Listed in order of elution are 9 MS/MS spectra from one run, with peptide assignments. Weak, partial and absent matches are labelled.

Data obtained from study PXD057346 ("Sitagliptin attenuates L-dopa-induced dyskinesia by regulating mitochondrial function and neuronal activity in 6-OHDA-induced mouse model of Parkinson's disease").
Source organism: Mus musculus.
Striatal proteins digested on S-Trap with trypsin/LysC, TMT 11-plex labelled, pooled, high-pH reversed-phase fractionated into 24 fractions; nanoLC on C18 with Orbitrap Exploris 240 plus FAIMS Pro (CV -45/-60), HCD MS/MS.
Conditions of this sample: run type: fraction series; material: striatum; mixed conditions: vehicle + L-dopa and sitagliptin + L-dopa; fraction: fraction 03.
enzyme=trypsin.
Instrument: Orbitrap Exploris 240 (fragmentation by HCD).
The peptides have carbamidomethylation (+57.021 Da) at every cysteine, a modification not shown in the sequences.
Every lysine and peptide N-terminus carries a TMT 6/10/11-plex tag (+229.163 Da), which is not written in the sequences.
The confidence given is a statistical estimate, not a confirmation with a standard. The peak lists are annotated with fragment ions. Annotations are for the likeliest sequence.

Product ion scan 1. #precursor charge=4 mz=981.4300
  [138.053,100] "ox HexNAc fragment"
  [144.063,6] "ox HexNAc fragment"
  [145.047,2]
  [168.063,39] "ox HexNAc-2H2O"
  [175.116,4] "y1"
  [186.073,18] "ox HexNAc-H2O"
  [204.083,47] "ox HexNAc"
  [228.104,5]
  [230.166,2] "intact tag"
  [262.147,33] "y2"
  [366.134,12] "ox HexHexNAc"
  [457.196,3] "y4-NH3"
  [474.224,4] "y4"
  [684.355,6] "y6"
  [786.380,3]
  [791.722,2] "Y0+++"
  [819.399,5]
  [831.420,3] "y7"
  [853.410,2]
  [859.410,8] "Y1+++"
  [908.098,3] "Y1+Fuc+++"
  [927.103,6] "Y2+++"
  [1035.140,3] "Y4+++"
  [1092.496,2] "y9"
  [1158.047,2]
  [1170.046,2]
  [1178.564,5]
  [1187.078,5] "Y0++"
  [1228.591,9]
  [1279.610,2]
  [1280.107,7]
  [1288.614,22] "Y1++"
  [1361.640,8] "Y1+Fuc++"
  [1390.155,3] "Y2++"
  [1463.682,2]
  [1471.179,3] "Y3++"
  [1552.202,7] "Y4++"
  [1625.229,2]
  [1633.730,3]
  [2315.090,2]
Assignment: TLYRFENQTCFPLPDSR carrying about 1550 Da of N-glycan of unsettled composition, probability 0.90

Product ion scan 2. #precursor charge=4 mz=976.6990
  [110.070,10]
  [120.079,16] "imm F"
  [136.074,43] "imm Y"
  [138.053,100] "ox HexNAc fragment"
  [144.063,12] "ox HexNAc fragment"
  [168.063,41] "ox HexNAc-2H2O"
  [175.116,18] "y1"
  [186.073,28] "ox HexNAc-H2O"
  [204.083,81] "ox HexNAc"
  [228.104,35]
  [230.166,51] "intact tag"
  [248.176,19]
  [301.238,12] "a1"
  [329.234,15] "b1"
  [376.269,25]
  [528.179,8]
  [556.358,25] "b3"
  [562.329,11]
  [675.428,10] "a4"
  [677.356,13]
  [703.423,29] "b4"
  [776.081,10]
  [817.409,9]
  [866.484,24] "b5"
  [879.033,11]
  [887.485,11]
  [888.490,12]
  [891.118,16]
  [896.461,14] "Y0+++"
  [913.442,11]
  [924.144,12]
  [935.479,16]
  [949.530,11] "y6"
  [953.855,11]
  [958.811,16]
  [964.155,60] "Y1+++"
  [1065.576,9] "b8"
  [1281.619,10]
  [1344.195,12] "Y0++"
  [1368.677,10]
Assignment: VINFYAGANQSMNVTCVGKR, glycosylated (about 1216 Da of glycan, composition uncertain), probability 0.90

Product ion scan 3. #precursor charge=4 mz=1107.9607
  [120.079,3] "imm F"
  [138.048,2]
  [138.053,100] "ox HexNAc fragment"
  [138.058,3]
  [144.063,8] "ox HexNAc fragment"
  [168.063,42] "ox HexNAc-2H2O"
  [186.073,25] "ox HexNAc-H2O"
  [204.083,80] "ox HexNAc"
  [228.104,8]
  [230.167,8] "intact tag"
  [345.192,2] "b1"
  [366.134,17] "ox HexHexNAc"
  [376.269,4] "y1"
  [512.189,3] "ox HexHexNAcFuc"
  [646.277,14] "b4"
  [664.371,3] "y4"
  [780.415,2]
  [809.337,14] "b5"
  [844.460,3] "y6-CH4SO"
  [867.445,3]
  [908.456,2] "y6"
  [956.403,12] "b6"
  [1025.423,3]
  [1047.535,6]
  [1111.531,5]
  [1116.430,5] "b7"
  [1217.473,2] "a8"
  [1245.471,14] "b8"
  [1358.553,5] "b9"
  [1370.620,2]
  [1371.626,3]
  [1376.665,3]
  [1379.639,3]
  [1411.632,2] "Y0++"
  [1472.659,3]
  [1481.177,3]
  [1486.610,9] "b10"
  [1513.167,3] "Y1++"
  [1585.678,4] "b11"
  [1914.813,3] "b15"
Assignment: DEGDYFCELQVSGANPM[Oxidation]SSNK plus an N-glycan near 1607 Da; its composition is open, probability 0.90

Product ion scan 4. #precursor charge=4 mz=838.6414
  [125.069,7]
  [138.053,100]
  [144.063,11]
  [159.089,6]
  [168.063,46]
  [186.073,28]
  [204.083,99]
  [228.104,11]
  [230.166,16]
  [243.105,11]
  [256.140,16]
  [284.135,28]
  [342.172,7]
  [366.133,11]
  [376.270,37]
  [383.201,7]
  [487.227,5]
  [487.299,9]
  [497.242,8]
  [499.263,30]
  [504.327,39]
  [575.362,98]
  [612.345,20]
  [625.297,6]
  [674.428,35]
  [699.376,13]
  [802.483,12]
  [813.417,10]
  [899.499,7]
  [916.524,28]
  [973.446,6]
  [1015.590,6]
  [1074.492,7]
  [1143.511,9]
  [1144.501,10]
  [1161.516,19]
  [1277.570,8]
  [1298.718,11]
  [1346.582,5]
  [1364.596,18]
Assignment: no reliable match

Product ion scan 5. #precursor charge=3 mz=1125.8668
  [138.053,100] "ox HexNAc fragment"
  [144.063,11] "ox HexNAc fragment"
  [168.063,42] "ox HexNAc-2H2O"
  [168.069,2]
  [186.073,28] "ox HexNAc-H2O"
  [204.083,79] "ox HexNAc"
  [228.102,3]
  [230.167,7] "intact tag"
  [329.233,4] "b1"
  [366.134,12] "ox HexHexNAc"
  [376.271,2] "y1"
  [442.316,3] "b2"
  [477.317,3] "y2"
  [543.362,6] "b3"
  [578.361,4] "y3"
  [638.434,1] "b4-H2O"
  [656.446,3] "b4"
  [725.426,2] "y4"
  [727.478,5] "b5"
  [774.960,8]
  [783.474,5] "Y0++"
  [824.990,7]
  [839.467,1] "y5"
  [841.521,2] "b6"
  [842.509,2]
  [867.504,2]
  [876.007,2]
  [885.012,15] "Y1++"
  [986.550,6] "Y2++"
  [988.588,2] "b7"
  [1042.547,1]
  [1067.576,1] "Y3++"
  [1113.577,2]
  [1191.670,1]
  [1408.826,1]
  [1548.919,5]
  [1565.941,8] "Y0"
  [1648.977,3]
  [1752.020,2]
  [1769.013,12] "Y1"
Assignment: VLTLANFTTK, glycosylated (about 1810 Da of glycan, composition uncertain), probability 0.90

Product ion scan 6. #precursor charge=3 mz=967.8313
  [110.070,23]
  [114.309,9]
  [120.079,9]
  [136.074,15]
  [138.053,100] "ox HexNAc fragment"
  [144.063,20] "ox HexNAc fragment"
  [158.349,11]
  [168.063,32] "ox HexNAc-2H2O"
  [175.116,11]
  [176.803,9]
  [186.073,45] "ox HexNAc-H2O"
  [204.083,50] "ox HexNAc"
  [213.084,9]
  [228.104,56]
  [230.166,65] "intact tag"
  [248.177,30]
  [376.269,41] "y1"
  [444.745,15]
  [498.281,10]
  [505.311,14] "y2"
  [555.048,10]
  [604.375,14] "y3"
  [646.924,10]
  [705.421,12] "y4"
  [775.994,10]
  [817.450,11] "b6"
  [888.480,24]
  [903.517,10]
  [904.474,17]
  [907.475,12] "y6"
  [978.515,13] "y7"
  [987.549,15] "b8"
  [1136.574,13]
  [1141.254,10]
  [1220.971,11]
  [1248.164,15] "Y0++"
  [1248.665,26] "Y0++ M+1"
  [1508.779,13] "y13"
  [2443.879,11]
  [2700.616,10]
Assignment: ISTATNAVSSVVSAASDTVEK and O-linked sugar of composition HexNAc2 (+406.159 Da), position not fixed by the fragments, probability 0.90

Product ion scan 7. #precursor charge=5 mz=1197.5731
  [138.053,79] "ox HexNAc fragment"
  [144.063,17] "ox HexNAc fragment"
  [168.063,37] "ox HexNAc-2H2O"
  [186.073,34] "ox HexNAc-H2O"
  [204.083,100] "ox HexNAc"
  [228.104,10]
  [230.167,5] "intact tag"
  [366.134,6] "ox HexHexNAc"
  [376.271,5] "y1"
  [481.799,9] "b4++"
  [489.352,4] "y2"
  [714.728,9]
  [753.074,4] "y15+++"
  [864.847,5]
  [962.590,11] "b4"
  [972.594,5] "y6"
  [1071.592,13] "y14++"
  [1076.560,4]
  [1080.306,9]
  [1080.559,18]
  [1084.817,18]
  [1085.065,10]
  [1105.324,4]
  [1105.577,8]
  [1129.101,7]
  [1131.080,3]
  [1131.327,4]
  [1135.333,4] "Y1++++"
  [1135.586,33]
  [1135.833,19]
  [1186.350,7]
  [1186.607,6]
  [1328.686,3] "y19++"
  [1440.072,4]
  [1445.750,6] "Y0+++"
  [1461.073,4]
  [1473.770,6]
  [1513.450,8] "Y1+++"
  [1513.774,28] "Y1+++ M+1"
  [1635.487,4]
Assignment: FKLDWLGNCSGLNDDSYGYREGKPCIIIK with an N-glycan of about 1648 Da, composition not settled, taking the precursor as the M+1 isotope peak, probability 0.90

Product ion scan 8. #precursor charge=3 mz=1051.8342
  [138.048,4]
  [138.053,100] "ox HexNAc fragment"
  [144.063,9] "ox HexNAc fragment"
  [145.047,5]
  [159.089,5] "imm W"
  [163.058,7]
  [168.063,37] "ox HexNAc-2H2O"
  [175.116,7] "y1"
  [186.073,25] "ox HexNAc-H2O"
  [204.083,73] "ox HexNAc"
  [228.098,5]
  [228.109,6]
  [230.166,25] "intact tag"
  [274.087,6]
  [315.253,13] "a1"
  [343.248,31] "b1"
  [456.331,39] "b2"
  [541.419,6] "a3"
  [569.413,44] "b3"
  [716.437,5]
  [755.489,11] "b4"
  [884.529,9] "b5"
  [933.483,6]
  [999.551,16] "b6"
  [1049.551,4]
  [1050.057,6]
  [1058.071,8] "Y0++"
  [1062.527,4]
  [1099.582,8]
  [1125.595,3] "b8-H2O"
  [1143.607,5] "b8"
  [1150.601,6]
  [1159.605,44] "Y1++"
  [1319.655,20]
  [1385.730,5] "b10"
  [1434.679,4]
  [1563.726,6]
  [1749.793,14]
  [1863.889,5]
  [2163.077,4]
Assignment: ILIWEDGSLEINNITR carrying about 1038 Da of N-glycan of unsettled composition, probability 0.90

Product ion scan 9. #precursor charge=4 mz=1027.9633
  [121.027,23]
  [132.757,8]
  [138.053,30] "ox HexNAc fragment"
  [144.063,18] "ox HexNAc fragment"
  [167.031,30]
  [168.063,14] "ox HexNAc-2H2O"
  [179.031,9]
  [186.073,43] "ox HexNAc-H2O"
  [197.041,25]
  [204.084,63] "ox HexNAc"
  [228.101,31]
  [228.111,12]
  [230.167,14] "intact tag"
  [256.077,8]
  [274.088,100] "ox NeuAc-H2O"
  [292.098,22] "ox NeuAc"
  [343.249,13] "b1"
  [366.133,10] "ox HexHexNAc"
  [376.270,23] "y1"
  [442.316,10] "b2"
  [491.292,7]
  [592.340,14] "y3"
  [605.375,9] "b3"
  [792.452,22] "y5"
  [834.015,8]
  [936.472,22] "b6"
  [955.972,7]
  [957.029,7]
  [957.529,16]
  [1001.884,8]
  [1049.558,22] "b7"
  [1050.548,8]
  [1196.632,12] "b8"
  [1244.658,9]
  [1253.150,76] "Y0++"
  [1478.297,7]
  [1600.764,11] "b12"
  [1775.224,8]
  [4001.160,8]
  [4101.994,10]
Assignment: LVYSEDIFSSTEISITDK, carrying O-linked sugar of composition HexNAc2Hex2NeuAc3 (+1603.551 Da) at an undetermined site, probability 0.90